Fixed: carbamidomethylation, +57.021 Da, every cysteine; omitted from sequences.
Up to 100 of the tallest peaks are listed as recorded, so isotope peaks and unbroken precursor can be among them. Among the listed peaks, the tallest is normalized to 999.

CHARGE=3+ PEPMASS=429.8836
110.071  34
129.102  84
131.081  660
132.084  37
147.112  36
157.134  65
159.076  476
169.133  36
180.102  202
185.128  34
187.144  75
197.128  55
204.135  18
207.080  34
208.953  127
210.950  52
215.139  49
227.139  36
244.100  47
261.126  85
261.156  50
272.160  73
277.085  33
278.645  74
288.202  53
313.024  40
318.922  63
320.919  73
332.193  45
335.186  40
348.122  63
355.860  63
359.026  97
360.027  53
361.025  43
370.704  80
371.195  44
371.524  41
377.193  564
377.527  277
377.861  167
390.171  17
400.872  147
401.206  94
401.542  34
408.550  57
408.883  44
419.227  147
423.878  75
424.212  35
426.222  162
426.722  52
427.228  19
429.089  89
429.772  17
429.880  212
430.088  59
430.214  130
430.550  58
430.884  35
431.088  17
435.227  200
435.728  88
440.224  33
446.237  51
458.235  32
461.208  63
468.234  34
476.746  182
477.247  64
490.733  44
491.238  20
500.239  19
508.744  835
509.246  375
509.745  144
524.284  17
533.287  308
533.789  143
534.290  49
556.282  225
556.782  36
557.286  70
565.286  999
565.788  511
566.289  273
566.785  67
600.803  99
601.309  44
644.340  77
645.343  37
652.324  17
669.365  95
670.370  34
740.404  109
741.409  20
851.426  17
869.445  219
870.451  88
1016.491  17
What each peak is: y(1) +K (147.112) | y(2) +G (204.135) | y(3) +G (261.156) | y(3)²⁺ (131.081) | y(4) +A (332.193) | y(5) +S (419.227) | y(6) +H (556.282) | y(6)²⁺ (278.645) | y(7) +I (669.365) | y(7)²⁺ (335.186) | y(8) +A (740.404) | y(8)²⁺ (370.704) | y(9) +E (869.445) | y(9)²⁺ (435.227) | y(10) +M(+15.99) (1016.491) | y(10)²⁺ (508.744) | y(11)²⁺ +L (565.286) | y(11)³⁺ (377.193) | y(12)²⁺ +A (600.803) | y(12)³⁺ (400.872) | b(2) +SA (159.076) | b(3) +L (272.160) | y(1)-H2O (129.102) | y(9)-H2O²⁺ (426.222) | y(10)-CH4SO²⁺ (476.746) | y(11)-CH4SO²⁺ (533.287) | parent-CH4SO³⁺ (408.550) | parent-H2O³⁺ (423.878) | parent³⁺ (429.880) | internal AL-CO (157.134) | internal AL (185.128) | internal LM(+15.99) (261.126) | internal M(+15.99)E (277.085) | internal M(+15.99)EA (348.122) | internal LM(+15.99)E (390.171) | internal ALM(+15.99)E (461.208) | imm. H (110.071) | y(11)³⁺ iso1 (377.527) | y(11)³⁺ iso2 (377.861) | y(12)³⁺ iso1 (401.206) | y(12)³⁺ iso2 (401.542) | parent-CH4SO³⁺ iso1 (408.883) | parent-H2O³⁺ iso1 (424.212) | y(9)-H2O²⁺ iso1 (426.722) | y(9)-H2O²⁺ iso2 (427.228) | parent³⁺ iso1 (430.214) | parent³⁺ iso2 (430.550) | parent³⁺ iso3 (430.884) | y(9)²⁺ iso1 (435.728) | y(10)-CH4SO²⁺ iso1 (477.247) | y(10)²⁺ iso1 (509.246) | y(10)²⁺ iso2 (509.745) | y(11)-CH4SO²⁺ iso1 (533.789) | y(11)-CH4SO²⁺ iso2 (534.290) | y(6) iso1 (557.286) | y(11)²⁺ iso1 (565.788) | y(11)²⁺ iso2 (566.289) | y(12)²⁺ iso1 (601.309) | y(7) iso1 (670.370) | y(8) iso1 (741.409) | y(9) iso1 (870.451)
Candidate sequences:
* SALM(+15.99)EAIHSAGGK, 99%
PTMs: oxidation on M4 | Precursor error: +0.1 ppm | Bonds covered: 12 of 12 | Protein match: Protein cordon-bleu (COBL, O75128) | Neutral mass: 1286.629 Da

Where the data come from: The sample analysed here came from Homo sapiens. Fragmentation technique: HCD.